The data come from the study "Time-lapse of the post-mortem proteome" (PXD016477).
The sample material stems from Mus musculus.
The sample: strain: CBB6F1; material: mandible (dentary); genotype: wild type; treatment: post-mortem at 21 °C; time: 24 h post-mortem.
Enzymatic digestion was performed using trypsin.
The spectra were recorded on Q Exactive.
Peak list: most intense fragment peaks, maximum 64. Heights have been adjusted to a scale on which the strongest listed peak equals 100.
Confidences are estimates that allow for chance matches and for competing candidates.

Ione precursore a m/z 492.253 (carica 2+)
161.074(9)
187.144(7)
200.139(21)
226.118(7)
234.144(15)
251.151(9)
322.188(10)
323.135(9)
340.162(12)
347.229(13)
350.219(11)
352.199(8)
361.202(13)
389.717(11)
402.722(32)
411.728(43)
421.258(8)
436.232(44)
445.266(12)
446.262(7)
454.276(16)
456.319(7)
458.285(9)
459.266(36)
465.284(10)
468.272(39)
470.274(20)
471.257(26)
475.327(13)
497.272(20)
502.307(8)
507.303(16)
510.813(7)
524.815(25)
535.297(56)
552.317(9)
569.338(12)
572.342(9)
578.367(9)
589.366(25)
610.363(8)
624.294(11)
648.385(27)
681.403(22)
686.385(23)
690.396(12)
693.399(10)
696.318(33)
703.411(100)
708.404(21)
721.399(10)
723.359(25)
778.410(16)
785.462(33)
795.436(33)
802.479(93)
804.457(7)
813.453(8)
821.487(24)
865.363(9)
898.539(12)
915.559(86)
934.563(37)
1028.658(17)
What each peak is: 497.27: y4 | 610.36: y5 +L | 681.40: y6 +A | 795.44: y7 +N | 624.29: b6 | 723.36: b7 +V | 778.41: y7-NH3 | 161.07: a2
Rank 1: GMNALHVLE
Probability correct: 90%
Modifications: none; Explained intensity: 11%; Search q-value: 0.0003; Protein match: Asporin (Aspn, Q99MQ4); Organism: Mus musculus; Measured neutral mass: 982.491 Da; Order taken from the database: G1-M2, L8-E9